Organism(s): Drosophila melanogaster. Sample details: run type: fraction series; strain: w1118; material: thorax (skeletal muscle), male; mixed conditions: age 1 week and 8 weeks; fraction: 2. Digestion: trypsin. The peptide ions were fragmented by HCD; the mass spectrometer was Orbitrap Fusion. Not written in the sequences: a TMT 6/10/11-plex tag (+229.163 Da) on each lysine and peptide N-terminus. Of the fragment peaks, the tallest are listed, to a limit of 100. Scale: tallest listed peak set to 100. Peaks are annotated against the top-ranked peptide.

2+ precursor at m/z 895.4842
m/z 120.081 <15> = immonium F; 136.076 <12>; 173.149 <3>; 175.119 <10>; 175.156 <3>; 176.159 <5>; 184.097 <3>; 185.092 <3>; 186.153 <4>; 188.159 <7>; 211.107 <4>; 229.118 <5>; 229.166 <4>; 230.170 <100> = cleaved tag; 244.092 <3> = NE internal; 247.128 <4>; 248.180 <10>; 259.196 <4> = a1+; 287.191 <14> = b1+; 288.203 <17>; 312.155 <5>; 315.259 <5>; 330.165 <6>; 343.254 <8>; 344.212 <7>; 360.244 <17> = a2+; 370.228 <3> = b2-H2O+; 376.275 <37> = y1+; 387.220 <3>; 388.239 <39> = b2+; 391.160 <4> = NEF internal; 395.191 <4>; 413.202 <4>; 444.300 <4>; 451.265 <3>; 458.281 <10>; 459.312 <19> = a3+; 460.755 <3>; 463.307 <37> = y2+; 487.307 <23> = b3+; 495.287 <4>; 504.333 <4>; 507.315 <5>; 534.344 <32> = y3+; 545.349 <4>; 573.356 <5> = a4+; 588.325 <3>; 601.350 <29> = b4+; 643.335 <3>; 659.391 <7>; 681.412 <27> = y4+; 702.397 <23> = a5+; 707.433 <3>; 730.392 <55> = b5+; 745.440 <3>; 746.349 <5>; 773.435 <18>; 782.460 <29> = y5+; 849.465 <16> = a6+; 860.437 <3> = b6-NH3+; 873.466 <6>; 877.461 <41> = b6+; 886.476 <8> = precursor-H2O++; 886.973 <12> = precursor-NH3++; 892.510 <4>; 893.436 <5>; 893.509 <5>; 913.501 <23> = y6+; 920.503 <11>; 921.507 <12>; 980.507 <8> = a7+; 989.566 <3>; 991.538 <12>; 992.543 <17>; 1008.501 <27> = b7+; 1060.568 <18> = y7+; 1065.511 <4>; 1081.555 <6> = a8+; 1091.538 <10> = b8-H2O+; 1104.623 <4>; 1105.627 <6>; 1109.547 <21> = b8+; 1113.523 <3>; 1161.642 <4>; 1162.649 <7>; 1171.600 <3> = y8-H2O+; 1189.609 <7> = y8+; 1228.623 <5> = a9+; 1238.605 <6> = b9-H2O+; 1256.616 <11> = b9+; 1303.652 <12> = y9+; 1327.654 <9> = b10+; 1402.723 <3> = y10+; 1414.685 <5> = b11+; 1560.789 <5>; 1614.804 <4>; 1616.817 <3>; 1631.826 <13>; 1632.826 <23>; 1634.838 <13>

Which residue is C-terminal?
K (lysine).

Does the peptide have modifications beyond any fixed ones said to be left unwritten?
No, there is none to report.

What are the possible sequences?
GTVNEFMTFASK (99%)

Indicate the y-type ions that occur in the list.
y1, y2, y3, y4, y5, y6, y7, y8, y9 and y10.

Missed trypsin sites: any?
No.